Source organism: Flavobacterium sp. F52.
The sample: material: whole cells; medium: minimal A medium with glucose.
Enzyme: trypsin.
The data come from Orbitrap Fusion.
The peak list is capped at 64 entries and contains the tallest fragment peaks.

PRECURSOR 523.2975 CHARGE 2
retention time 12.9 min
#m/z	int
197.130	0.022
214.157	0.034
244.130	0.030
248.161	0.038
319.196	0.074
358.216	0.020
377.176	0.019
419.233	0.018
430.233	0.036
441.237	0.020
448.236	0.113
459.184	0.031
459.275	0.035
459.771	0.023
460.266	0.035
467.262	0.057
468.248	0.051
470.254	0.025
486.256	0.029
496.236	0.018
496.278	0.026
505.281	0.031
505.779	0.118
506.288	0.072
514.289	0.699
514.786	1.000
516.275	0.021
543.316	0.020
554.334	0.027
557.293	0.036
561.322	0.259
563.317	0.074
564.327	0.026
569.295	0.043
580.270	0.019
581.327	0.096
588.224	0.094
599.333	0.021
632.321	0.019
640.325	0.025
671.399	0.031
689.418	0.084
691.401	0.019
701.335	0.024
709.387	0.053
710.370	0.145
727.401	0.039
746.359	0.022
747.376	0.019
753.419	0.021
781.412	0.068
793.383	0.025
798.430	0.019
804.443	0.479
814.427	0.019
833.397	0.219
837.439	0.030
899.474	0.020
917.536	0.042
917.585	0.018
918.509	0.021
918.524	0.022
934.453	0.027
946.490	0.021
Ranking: {"QIDKLEATK": 0.99}
Theoretical neutral mass: 1044.5815 Da | Error: -1.0 ppm | Bonds covered: 8 of 8 | Observed mass: 1044.580 Da
Fragment ions: a2 at 214.157 | DK internal at 244.130 | y2 at 248.161 | y3 at 319.196 | y4-H2O at 430.233 | b8-H2O 2+ at 441.237 | y4 at 448.236 | y8 2+ at 459.275 | b4-H2O at 467.262 | b4-NH3 at 468.248 | DKLE internal at 486.256 | parent-H2O 2+ at 514.289 | parent-NH3 2+ at 514.786 | y5-H2O at 543.316 | y5 at 561.322 | b5-NH3 at 581.327 | y6-H2O at 671.399 | y6 at 689.418 | b6-H2O at 709.387 | b6-NH3 at 710.370 | b6 at 727.401 | b7-NH3 at 781.412 | b7 at 798.430 | y7 at 804.443 | b8 at 899.474 | y8 at 917.536